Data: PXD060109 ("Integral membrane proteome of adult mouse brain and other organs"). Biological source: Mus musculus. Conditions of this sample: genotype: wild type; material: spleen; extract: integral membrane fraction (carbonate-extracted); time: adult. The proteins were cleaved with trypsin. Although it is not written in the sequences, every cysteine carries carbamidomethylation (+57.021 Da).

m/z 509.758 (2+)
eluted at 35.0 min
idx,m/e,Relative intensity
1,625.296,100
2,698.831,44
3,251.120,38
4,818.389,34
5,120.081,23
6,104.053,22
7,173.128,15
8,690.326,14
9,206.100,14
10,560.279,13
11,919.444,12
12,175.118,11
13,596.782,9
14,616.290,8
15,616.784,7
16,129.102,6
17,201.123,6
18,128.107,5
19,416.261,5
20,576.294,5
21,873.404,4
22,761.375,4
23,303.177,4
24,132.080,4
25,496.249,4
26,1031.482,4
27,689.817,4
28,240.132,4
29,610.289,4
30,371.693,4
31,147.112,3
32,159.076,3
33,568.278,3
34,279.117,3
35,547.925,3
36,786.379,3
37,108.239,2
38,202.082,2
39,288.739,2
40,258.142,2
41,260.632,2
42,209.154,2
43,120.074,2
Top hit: VTGANCLQR, 99%
Formula: C40H71N15O14S; Monoisotopic mass: 1017.5026 Da; Matched intensity: 25%; Bonds covered: 8 of 8; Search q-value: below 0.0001; From protein: T-cell immunoglobulin and mucin domain-containing protein 4 (Timd4, Q6U7R4); Protein positions: 305-313; Taxon: Mus musculus; Neutral mass: 1017.501 Da
Marked peaks: 175.118 y_1+; 303.177 y_2+; 416.261 y_3+; 576.294 y_4+; 690.326 y_5+; 761.375 y_6+; 818.389 y_7+; 919.444 y_8+; 201.123 b_2+; 258.142 b_3+; 240.132 b_3-H2O+; 173.128 a_2+